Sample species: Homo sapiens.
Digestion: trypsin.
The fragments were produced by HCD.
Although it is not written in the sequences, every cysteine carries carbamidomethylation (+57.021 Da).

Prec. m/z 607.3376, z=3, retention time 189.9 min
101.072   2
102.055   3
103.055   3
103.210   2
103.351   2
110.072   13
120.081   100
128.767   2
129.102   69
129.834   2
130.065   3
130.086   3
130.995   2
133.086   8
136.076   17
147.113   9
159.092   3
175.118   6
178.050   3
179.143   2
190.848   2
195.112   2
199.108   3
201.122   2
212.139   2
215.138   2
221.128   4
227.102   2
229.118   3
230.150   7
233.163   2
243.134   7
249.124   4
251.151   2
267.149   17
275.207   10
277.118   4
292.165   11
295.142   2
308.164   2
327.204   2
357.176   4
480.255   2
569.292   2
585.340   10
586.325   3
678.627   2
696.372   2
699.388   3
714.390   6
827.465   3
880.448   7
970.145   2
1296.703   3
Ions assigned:
- 101.07: imm(Q)
- 102.06: imm(E)
- 120.08: imm(F)
- 129.10: y1-18
- 130.09: y1-17
- 136.08: imm(Y)
- 147.11: y1
- 201.12: internal LD-28
- 212.14: internal TK-18
- 215.14: internal IE-28
- 221.13: internal FT-28
- 229.12: internal LD
- 230.15: internal TK
- 243.13: internal IE
- 249.12: internal FT
- 267.15: a2
- 275.21: y2
- 277.12: internal EF
- 292.17: internal YK
- 295.14: b2
- 357.18: internal LDQ
- 585.34: y4
- 696.37: y5-18
- 714.39: y5
- 827.47: y6
- 880.45: b7
- 1296.70: y10
Peptide matches: {"FFTKLDQLIEFYKK": "99%"}
Error: -0.6 ppm | Matched intensity: 79% | Bonds covered: 8 of 13 | Protein: Phosphatidylinositol 3,4,5-trisphosphate 5-phosphatase 1 (INPP5D, Q92835) | Organism: Homo sapiens | Observed mass: 1818.991 Da